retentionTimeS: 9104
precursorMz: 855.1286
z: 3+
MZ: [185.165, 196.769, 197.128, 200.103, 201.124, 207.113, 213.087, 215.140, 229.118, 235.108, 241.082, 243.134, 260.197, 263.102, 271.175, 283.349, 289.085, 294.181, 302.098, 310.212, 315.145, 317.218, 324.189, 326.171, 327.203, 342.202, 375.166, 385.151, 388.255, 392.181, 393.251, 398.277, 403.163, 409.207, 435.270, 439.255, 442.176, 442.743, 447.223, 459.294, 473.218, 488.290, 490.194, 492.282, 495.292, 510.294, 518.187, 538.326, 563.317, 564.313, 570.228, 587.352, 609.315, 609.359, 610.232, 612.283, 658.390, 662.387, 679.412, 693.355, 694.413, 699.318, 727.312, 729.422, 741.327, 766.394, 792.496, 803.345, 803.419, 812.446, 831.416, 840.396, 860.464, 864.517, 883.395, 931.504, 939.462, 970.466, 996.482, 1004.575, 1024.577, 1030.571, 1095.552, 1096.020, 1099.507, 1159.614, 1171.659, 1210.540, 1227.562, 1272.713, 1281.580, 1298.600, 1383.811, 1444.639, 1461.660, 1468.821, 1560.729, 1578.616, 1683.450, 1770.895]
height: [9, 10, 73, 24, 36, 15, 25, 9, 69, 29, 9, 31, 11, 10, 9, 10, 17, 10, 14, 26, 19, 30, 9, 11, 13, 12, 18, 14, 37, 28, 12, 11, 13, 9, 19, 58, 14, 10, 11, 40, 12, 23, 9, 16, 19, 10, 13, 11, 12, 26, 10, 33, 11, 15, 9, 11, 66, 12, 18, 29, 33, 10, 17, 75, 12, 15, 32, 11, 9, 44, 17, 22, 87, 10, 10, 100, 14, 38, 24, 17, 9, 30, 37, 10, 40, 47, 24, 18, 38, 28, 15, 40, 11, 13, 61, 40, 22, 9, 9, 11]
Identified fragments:
931.504 → y_10
860.464 → y_9
729.422 → y_8
229.118 → b_2
658.390 → y_7
439.255 → int PVIE
1159.614 → y_12
459.294 → y_5
1468.821 → y_15
1095.552 → b_10
388.255 → y_4
201.124 → a_2
587.352 → y_6
1030.571 → y_11
317.218 → y_3
392.181 → b_3
1272.713 → y_13
310.212 → int PVI
996.482 → b_9
200.103 → int AAG
840.396 → b_7
727.312 → b_6
609.359 → int PVIEVA
939.462 → b_8
442.176 → int YMF
327.203 → int GIVG
342.202 → int VIE
538.326 → int PVIEV
260.197 → y_2
294.181 → y_6++
699.318 → a_6
324.189 → int VIE-H2O
Best candidate: VEYMFGIVGVPVIEVAMAAQAAGIK
How sure: near certain, 99%
Alternatives: none in contention
PTMs: none
Molecular formula: C118H191N27O32S2
Error: +1.9 ppm
Cleavages seen: 19 of 24
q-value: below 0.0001
Organism: Dicentrarchus labrax

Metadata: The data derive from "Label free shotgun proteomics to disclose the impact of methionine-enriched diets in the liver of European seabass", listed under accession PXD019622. In terms of species, the sample is from Dicentrarchus labrax. Sample details: material: liver; time: 85 days of feeding. The digestion used trypsin. Spectrometer: Q Exactive.